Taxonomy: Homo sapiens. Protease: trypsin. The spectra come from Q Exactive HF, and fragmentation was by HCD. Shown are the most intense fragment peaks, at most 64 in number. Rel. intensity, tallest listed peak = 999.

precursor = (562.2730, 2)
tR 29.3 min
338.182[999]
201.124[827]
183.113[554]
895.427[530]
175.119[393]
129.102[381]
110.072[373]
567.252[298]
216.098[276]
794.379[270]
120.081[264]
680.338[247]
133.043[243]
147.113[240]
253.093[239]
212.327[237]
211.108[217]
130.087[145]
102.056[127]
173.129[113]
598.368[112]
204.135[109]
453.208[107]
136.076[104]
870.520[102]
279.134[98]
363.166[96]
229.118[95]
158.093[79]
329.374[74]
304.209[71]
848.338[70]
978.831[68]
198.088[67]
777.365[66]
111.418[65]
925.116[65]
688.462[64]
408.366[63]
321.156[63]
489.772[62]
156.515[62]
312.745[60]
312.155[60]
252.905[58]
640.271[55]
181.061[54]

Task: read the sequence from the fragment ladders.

The precursor, m/z 562.2730 with charge state 2+, has neutral mass 1122.531 Da.

y ladder, read from the C-terminal end, beginning with water plus a proton (19.018):
y1 175.119: +156.101 = R
y2 338.182: +163.063 = Y
y3 453.208: +115.026 = D
y4 567.252: +114.044 = N
y5 680.338: +113.086 = L/I
y6 794.379: +114.041 = N
y7 895.427: +101.048 = T
Gap from the last y ion to MH+: 228.11 = a gap that could be D + L/I, or E + V, or M + P

Combined: (228.11 Da)TNLNDYR. These steps give only the mass of each gap. L is written for L/I.

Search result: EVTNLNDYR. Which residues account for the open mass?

EV accounts for the 228.11 gap (calc. 228.111).
The whole peptide comes to 1122.531 Da, against 1122.531 measured.

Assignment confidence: 0.99
Peak identities:
y2: 338.182
a2: 201.124
y7: 895.427
y1: 175.119
y4: 567.252
int(TN): 216.098
y6: 794.379
y5: 680.338
b2-18: 211.108
a1: 102.056
y3: 453.208
imm Y: 136.076
b2: 229.118
y1-17: 158.093
int(TN-18): 198.088
y2-17: 321.156
b3-18: 312.155